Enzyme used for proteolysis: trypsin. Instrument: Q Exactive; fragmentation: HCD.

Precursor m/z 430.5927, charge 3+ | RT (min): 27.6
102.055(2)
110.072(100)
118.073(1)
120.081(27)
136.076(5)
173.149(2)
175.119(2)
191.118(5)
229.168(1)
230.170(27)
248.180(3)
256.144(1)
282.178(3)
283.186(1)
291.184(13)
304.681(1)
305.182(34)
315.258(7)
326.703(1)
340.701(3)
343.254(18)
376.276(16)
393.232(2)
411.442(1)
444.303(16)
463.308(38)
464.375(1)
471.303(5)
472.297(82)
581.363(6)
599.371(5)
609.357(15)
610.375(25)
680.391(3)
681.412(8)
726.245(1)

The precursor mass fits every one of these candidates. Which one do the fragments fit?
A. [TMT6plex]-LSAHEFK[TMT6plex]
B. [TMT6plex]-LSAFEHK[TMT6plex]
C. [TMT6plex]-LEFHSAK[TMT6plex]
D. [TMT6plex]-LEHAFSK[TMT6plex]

[TMT6plex]-LEHAFSK[TMT6plex] (D). Matches (b and y ions) = 3 for A, 2 for B, 3 for C and 10 for D.

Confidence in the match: very high
Peaks accounted for: {"102.06": "imm(E)", "110.07": "imm(H)", "120.08": "imm(F)", "230.17": "tag ion", "305.18": "b3(2+)", "315.26": "a1", "340.70": "b4(2+)", "343.25": "b1", "376.28": "y1", "444.30": "a2", "463.31": "y2", "472.30": "b2", "581.36": "a3", "609.36": "b3", "610.38": "y3", "680.39": "b4", "681.41": "y4"}